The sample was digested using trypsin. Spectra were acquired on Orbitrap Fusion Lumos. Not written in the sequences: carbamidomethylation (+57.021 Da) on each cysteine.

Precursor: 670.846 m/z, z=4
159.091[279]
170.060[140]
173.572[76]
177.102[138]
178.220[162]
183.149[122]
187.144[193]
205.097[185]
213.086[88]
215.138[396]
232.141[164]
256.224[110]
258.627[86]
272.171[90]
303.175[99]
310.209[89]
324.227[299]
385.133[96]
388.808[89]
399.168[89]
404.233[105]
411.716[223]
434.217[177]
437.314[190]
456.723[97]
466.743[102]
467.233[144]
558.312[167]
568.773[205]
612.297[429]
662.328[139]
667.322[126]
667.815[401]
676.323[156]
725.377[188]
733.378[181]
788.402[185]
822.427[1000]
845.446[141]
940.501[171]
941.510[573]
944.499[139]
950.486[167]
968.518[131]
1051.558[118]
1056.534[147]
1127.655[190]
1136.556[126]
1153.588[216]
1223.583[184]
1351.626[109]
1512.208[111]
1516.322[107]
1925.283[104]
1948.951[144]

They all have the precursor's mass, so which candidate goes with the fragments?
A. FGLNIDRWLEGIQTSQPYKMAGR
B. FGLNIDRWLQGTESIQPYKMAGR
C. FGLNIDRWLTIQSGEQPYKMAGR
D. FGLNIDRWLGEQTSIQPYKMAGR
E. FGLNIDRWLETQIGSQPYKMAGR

C.

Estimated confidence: 99%
Marked peaks: Imm-W (159.091), a2 (177.102), internal LT-CO (187.144), b2 (205.097), internal LT (215.138), y2 (232.141), y3 (303.175), y7++ (411.716), y4 (434.217), y8-NH3++ (467.233), b9++ (558.312), y10++ (568.773), y11++ (612.297), y12-H2O++ (667.322), y12-NH3++ (667.815), y12++ (676.323), y6 (725.377), y20+++ (788.402), y7 (822.427), y8 (950.486), y10 (1136.556), y11 (1223.583), y12 (1351.626)